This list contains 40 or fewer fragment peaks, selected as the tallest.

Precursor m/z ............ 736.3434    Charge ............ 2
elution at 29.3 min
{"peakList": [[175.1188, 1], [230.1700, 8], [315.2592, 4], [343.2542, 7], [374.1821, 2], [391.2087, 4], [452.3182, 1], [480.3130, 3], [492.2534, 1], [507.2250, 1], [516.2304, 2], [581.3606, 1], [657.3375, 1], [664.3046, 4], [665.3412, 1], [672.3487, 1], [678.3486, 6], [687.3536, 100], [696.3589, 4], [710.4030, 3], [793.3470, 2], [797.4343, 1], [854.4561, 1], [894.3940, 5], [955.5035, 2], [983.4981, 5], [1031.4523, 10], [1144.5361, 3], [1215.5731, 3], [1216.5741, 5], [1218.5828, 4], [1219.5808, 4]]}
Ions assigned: 175.12 -> y1 +R, 343.25 -> b1 +(+229.16)-L, 480.31 -> b2 +H, 581.36 -> b3 +T, 710.40 -> b4 +E, 797.43 -> b5 +S, 854.46 -> b6 +G, 983.50 -> b7 +E, 492.25 -> b7++, 391.21 -> y3-H3PO4, 664.30 -> y6-H3PO4, 793.35 -> y7-H3PO4, 894.39 -> y8-H3PO4, 1031.45 -> y9-H3PO4, 516.23 -> y9-H3PO4++, 315.26 -> a1, 452.32 -> a2, 955.50 -> a7, 687.35 -> precursor-H3PO4++, 230.17 -> tag ion
Proposed sequence: (+229.16)-LHTESGEFS(+79.97)R, probability 99%
Modifications: a TMT 6/10/11-plex tag on the N-terminus and phosphorylation on S9; Precursor error: +1.0 ppm; Matched intensity: 82%; Cleavages seen: 8 of 9; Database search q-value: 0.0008; Protein match: Myosin-4 (Myh4, Q5SX39); Protein positions: 1284-1293; Measured neutral mass: 1470.672 Da; Order not shown by the fragments: F8-S9

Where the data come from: Organism: Mus musculus. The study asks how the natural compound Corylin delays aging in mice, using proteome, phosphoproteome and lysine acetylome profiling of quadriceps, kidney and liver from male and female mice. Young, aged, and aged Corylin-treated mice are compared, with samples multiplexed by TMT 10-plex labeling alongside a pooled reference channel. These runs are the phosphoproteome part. Protease for the digest: trypsin. Acquired on Orbitrap Fusion Lumos.